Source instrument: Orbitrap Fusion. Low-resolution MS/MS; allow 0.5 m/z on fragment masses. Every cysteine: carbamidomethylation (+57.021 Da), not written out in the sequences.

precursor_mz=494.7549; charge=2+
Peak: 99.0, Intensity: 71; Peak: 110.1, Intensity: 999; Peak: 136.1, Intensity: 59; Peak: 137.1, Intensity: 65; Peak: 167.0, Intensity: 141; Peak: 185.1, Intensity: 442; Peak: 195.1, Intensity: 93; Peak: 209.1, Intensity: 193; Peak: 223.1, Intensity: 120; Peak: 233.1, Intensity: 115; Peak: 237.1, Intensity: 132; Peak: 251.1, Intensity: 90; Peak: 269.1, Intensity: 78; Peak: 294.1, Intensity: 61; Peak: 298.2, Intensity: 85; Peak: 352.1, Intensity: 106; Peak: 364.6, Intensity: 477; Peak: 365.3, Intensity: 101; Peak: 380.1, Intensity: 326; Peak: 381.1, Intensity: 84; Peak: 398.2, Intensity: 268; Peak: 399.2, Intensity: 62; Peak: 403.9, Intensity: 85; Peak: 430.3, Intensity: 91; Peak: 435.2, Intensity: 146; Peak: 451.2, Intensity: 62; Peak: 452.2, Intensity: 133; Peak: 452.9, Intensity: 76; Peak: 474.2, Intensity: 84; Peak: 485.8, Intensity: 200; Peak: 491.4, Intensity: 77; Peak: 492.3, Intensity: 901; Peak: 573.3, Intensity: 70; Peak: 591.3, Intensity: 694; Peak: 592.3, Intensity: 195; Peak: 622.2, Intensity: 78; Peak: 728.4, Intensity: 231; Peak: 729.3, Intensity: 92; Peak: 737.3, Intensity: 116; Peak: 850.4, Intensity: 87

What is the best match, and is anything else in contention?
EMHVGHLR(+10) 0.99

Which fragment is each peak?
110.1: H immonium, 167.0: y1-H2O, 185.1: y1, 233.1: a2, 298.2: y2, 364.6: y6++, 380.1: b3-H2O, 381.1: b3-H2O isotope, 398.2: b3, 399.2: b3 isotope, 430.3: y7++, 435.2: y3, 474.2: y4-H2O, 485.8: prec-H2O++, 492.3: y4, 573.3: y5-H2O, 591.3: y5, 592.3: y5 isotope, 728.4: y6, 729.3: y6 isotope

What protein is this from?
Arginine--tRNA ligase, cytoplasmic (RARS1, P54136), residues 206 to 213.